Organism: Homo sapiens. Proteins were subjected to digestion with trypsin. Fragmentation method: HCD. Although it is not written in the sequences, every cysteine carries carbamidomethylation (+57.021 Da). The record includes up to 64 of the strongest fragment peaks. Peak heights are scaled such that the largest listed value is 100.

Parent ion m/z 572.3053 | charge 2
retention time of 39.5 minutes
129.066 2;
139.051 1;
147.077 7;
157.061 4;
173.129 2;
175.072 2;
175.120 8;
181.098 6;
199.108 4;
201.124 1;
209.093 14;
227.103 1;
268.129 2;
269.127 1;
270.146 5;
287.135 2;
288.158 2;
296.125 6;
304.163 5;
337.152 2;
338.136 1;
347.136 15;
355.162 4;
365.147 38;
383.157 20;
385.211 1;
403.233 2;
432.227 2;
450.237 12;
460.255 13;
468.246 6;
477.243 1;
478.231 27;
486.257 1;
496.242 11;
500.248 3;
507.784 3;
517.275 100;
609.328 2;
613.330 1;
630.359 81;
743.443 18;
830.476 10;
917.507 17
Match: EPSSLLGGVQ(deam)R [very strong]
Modified residues: deamidation on Q10
Monoisotopic mass: 1142.5932 Da
Precursor error: +2.5 ppm
Bond coverage: 10 of 10
Measured neutral mass: 1142.596 Da
Order not fixed by the main ion series: none
Annotated peaks:
517.275	y(5)
630.359	y(6)
383.157	b(4)-H2O
743.443	y(7)
917.507	y(9)
209.093	b(2)-H2O
460.255	y(4)
496.242	b(5)-H2O
830.476	y(8)
175.120	y(1)
147.077	int(SS-CO)
296.125	b(3)-H2O
270.146	int(SSL-H2O)
304.163	y(2)
157.061	int(SS-H2O)
199.108	a(2)
507.784	y(10)(2+)
500.248	y(5)-NH3
288.158	int(SSL)
403.233	y(3)
175.072	int(SS)
609.328	b(6)-H2O
173.129	int(SL-CO)
287.135	y(2)-NH3
201.124	int(SL)
227.103	b(2)
613.330	y(6)-NH3
385.211	int(PSSL)